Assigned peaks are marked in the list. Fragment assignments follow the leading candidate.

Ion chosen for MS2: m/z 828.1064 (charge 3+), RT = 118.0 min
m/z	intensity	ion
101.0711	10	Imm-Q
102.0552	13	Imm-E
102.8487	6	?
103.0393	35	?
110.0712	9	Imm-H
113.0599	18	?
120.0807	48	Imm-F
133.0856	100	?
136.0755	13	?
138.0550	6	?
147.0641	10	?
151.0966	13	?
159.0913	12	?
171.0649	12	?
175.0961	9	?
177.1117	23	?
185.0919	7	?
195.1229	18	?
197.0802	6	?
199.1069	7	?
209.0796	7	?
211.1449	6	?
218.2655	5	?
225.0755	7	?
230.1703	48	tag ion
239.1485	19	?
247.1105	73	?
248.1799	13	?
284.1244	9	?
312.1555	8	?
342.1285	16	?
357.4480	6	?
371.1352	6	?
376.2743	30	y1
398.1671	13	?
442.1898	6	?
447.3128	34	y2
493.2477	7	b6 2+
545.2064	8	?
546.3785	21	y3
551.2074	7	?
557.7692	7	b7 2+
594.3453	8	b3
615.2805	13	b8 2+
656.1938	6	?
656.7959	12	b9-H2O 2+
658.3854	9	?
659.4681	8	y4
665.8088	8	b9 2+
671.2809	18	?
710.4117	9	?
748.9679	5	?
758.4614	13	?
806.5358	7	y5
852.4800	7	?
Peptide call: [TMT6plex]-HNLFEDEDTAQFFLVAK[TMT6plex]
Posterior probability: 0.99
Other possibilities: nothing close
Elemental formula: C109[13C]8H174N24[15N]2O33
Theoretical neutral mass: 2481.2946 Da
Mass error: +1.1 ppm
Explained intensity: 33%
Bond coverage: 10 of 16
Measured neutral mass: 2481.297 Da

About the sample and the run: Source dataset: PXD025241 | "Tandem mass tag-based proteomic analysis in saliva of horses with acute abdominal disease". Sample from Equus caballus. The digestion used trypsin. Spectra from Q Exactive Plus.